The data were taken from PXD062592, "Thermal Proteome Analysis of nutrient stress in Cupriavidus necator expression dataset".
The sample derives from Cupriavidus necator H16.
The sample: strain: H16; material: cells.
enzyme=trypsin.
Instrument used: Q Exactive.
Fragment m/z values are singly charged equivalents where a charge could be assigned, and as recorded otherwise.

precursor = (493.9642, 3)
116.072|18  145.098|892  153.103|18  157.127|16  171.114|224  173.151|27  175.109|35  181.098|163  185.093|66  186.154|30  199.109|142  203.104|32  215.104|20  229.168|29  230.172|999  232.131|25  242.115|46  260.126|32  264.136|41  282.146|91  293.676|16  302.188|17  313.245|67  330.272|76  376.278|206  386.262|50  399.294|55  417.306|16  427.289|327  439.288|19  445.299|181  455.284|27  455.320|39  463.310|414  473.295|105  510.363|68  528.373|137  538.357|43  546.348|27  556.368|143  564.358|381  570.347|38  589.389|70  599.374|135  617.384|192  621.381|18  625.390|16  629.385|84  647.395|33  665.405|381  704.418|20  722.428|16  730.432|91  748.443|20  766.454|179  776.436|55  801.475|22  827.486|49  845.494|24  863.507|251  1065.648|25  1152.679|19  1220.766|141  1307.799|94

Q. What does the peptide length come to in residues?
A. 8 residues long.

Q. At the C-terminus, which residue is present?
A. Lysine [K].

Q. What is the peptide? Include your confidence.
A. {"[Acetyl]-MQK[TMT6plex]RTTSK[TMT6plex]": "95%"}

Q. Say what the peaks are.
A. y1 376.278 | y2 463.310 | y3 564.358 | y4 665.405 | y2-H2O 445.299 | y3-H2O 546.348 | y4-H2O 647.395 | whole tag 230.172

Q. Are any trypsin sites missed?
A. 2 found, after K3 and R4.